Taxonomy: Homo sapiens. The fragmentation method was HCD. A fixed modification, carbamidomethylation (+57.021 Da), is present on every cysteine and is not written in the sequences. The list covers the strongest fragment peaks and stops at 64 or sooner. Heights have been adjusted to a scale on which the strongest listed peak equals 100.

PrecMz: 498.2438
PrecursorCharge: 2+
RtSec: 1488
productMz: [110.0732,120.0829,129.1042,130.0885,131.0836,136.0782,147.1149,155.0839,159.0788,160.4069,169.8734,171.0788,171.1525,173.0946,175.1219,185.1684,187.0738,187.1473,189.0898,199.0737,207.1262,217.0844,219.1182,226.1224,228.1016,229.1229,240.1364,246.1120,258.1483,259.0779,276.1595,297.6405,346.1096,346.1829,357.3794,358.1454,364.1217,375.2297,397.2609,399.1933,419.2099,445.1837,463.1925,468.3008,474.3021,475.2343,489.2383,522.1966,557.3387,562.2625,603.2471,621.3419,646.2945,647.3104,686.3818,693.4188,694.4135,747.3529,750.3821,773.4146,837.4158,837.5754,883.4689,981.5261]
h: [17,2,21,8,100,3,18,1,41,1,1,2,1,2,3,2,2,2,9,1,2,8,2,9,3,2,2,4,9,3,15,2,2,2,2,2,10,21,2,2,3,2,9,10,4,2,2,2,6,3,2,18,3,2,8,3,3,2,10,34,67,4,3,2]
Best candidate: SASEM[+15.9949]VVEK, secure, 99%
Modified residues: oxidation on M5
Molecular formula: C40H70N10O17S
Calculated mass: 994.4641 Da
Precursor mass error: +9.0 ppm
Intensity explained: 80%
Precursor neutral mass: 994.473 Da
Residues whose order the peaks leave open: S1-A2
Labelled peaks: {"147.11": "y1", "276.16": "y2", "375.23": "y3", "474.30": "y4", "621.34": "y5", "750.38": "y6", "837.42": "y7", "419.21": "y7(2+)", "159.08": "b2", "246.11": "b3", "522.20": "b5", "129.10": "y1-H2O", "130.09": "y1-NH3", "258.15": "y2-H2O", "557.34": "y5-CH4SO", "686.38": "y6-CH4SO", "773.41": "y7-CH4SO", "228.10": "b3-H2O", "131.08": "a2", "489.24": "prec-H2O(2+)", "189.09": "internal SE-CO", "199.07": "internal SE-H2O", "217.08": "internal SE", "229.12": "internal VE", "346.11": "internal SEM[+15.9949]-H2O", "346.18": "internal M[+15.9949]VV", "364.12": "internal SEM[+15.9949]", "463.19": "internal SEM[+15.9949]V"}